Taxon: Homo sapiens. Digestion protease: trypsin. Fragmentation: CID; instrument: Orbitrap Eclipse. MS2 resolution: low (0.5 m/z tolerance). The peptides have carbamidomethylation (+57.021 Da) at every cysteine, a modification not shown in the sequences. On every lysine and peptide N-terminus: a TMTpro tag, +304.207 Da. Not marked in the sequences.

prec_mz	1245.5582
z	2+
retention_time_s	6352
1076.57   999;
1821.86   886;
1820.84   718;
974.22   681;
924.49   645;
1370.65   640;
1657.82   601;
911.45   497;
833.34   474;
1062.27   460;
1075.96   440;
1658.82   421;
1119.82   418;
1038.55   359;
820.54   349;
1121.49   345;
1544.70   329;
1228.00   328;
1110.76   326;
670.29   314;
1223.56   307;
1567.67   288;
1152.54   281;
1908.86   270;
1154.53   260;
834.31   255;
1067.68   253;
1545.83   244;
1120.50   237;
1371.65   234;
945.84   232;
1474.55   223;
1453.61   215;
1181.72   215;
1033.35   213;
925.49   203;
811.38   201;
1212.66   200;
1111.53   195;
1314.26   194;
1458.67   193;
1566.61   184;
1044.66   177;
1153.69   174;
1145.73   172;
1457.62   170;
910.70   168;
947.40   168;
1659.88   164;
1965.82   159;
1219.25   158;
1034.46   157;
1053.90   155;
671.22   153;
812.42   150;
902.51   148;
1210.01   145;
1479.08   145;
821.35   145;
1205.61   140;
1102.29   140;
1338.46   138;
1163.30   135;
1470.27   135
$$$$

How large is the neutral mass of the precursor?
2489.102 Da, calculated as (m/z − 1.00728) × 2.

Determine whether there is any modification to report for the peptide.
Yes, report oxidation on M9.

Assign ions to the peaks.
y6 670.29 | y7 +Y 833.34 | y9 +SL 1033.35 | y10 +S 1120.50 | y12 +AM(ox) 1338.46 | y14 +NN 1566.61 | b4 811.38 | b5 +L 924.49 | b6 +N 1038.55 | b7 +N 1152.54 | b8 +A 1223.56 | b9 +M(ox) 1370.65 | b10 +S 1457.62 | b11 +S 1544.70 | b12 +L 1657.82 | b13 +Y 1820.84 | b8-H2O 1205.61 | y6 isotope 671.22 | y7 isotope 834.31 | b5 isotope 925.49 | y9 isotope 1034.46 | b7 isotope 1153.69 | b9 isotope 1371.65 | b10 isotope 1458.67 | b11 isotope 1545.83 | b12 isotope 1658.82 | b13 isotope 1821.86

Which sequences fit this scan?
EDDFLNNAM(ox)SSLYSGWSSF - 99%